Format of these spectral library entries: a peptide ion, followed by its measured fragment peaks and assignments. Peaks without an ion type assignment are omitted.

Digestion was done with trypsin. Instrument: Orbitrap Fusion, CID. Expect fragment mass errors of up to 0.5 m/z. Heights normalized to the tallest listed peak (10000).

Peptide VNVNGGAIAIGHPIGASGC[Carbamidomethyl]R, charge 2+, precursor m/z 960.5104
[
    479.22 1188 (y4)
    607.22 2469 (y6)
    608.24 1192 (y6 iso1)
    708.38 1262 (b8-NH3)
    725.52 911 (b8)
    779.43 1156 (b9-NH3)
    799.31 773 (y8-H2O)
    817.41 10000 (y8)
    818.41 5840 (y8 iso1)
    909.46 1306 (b10)
    936.51 980 (y9-H2O)
    937.32 1164 (y9-NH3)
    954.67 786 (y9)
    1011.53 8110 (y10)
    1012.48 3743 (y10 iso1)
    1103.49 3403 (b12)
    1104.49 2430 (b12 iso1)
    1124.44 2402 (y11)
    1125.47 2134 (y11 iso1)
    1195.64 3621 (y12)
    1308.74 1793 (y13)
    1309.77 1482 (y13 iso1)
    1313.71 2166 (b14)
    1379.71 1218 (y14)
    1380.69 731 (y14 iso1)
]
P(correct): 0.90
Next best: VNVNGGAIALGHPIGASGC[Carbamidomethyl]R, probability 0.10

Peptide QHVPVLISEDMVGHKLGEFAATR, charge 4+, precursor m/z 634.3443
[
    249.15 809 (b2-NH3)
    543.43 367 (b5-H2O)
    544.44 389 (b5-NH3)
    565.54 995 (y5)
    583.74 1395 (y16^3)
    593.82 931 (y11^2)
    625.63 326 (b11^2)
    643.66 757 (y12^2)
    656.47 641 (b6-H2O)
    724.53 10000 (y20^3)
    751.49 615 (y7)
    757.25 1525 (y21^3)
    766.70 1136 (y14^2)
    770.55 397 (b7-NH3)
    831.13 609 (y15^2)
    874.74 2439 (b8 or y16^2)
    931.28 772 (y17^2)
    987.73 417 (y18^2)
]
P(correct): 0.99

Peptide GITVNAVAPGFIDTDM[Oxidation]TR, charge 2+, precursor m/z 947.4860
[
    539.33 610 (b6-NH3)
    620.32 429 (y11^2)
    637.45 756 (b7-H2O)
    655.35 936 (b7)
    708.34 1674 (b8-H2O)
    726.52 1154 (b8)
    754.39 846 (y6)
    867.33 792 (y7)
    1014.39 429 (y8)
    1071.45 445 (y9)
    1140.60 409 (b12)
    1168.52 10000 (y10)
    1169.55 3677 (y10 iso1)
    1239.57 5425 (y11)
    1240.56 2208 (y11 iso1)
    1338.71 1231 (y12 or b14-H2O)
    1409.74 511 (y13)
    1523.66 538 (y14)
    1524.83 384 (y14 iso1)
]
P(correct): 0.99

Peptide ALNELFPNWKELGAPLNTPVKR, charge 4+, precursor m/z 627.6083
[
    462.99 956 (y8^2)
    475.24 715 (y13^3)
    537.21 2187 (y14^3)
    541.33 995 (b5)
    607.69 7027 (y16^3 or b10^2)
    656.68 10000 (y17^3)
    688.42 705 (b6)
    694.22 6229 (y18^3)
    712.09 2266 (y13^2)
    728.41 724 (b12^2)
    737.33 2224 (y19^3)
    775.20 4261 (y20^3)
    805.13 5167 (y14^2)
    899.52 1302 (b8)
    900.53 800 (b8 iso1)
]
P(correct): 0.99